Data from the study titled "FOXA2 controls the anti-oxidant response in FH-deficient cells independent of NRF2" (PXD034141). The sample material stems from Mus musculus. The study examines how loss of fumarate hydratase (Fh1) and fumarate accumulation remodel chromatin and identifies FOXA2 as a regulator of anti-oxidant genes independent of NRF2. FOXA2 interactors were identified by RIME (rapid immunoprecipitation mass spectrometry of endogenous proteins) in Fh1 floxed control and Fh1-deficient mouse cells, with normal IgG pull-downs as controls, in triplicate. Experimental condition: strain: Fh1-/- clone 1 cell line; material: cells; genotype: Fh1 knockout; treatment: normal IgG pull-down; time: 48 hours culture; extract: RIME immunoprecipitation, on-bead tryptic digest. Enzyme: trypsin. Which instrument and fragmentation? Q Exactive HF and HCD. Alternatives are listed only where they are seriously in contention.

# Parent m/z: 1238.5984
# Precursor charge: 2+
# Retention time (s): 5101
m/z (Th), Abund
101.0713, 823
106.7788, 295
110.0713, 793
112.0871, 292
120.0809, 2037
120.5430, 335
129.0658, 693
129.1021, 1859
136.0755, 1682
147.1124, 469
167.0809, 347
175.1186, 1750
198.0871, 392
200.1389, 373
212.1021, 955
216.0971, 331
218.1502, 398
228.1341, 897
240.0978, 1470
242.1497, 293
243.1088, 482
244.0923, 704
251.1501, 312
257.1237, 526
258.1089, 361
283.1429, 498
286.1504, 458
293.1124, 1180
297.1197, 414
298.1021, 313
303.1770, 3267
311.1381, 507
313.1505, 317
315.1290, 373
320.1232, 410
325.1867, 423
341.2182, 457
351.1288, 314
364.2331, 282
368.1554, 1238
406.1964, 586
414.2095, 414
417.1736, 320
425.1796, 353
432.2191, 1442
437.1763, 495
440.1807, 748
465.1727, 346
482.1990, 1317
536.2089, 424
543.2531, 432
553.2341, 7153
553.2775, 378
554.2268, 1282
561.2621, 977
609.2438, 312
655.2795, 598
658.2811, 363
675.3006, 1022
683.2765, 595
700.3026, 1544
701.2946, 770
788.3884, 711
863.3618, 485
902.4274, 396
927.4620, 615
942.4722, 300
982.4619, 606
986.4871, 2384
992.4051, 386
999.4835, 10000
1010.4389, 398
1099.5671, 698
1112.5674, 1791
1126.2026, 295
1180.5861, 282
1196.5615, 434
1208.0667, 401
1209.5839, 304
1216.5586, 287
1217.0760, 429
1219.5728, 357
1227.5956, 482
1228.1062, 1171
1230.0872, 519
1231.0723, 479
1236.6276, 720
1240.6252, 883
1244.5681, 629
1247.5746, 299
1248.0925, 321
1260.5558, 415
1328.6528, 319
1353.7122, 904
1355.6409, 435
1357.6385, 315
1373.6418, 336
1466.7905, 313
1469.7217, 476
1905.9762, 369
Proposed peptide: EQQNAFYEILQLPNLNEEQR (confidence 75%); else other (confidence 25%)
Annotation:
101.0713  immonium Q
112.0871  immonium R-NH3
120.0809  immonium F
136.0755  immonium Y
175.1186  y1
200.1389  NL-CO internal
212.1021  PN internal
216.0971  NE-CO internal
228.1341  NL internal
240.0978  b2-H2O
242.1497  LQ internal
243.1088  QN internal
244.0923  NE internal
257.1237  QQ internal
258.1089  b2
283.1429  FY-CO internal
286.1504  y2-NH3
293.1124  YE internal
303.1770  y2
311.1381  FY internal
325.1867  LPN internal
368.1554  b3-H2O
406.1964  YEI internal
414.2095  y3-H2O
432.2191  y3
440.1807  FYE internal
482.1990  b4-H2O
543.2531  y4-H2O
553.2341  b5-H2O
561.2621  y4
658.2811  y5-NH3
675.3006  y5
700.3026  b6-H2O
701.2946  b6-NH3
788.3884  y6
863.3618  b7-H2O
902.4274  y7
982.4619  y8-NH3
992.4051  b8-H2O
999.4835  y8
1112.5674  y9
1230.0872  prec-NH3 2+
1240.6252  y10
1353.7122  y11
1466.7905  y12
1905.9762  y15